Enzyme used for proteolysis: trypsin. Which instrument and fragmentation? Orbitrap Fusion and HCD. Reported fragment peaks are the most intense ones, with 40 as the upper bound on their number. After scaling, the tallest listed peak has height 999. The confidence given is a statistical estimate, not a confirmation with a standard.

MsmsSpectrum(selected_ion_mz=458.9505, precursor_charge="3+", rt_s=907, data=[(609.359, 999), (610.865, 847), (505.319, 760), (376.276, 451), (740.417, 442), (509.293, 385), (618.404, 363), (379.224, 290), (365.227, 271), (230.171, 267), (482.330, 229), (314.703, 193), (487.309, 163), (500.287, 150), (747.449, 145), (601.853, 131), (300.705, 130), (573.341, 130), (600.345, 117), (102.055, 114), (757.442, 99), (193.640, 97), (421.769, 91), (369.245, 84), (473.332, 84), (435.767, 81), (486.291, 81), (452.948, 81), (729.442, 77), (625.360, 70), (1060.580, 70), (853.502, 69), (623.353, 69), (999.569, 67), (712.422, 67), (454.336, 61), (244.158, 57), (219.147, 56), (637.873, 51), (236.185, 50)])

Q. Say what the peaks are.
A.
m/z 376.276: y1 +K[TMT6plex]
m/z 505.319: y2 +E
m/z 618.404: y3 +L
m/z 747.449: y4 +E
m/z 193.640: b1^2 +[TMT6plex]-R
m/z 314.703: b3^2 +LE
m/z 757.442: b4 +E
m/z 379.224: b4^2
m/z 435.767: b5^2 +L
m/z 999.569: b6 +E
m/z 500.287: b6^2
m/z 487.309: y2-18
m/z 244.158: y2-18^2
m/z 729.442: y4-18
m/z 482.330: b2-17
m/z 740.417: b4-17
m/z 853.502: b5-17
m/z 452.948: parent-18^3
m/z 102.055: immonium E
m/z 230.171: intact tag

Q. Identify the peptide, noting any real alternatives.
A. [TMT6plex]-RLEELEK[TMT6plex]
ID confidence: 99%

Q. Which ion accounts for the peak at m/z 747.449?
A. The peak at m/z 747.449 is the ion y4, which here means the last 4 residues (ELEK), charge 1+.

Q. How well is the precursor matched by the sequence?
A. The calculated m/z equals 458.9501; accordingly, the error equals +0.9 ppm.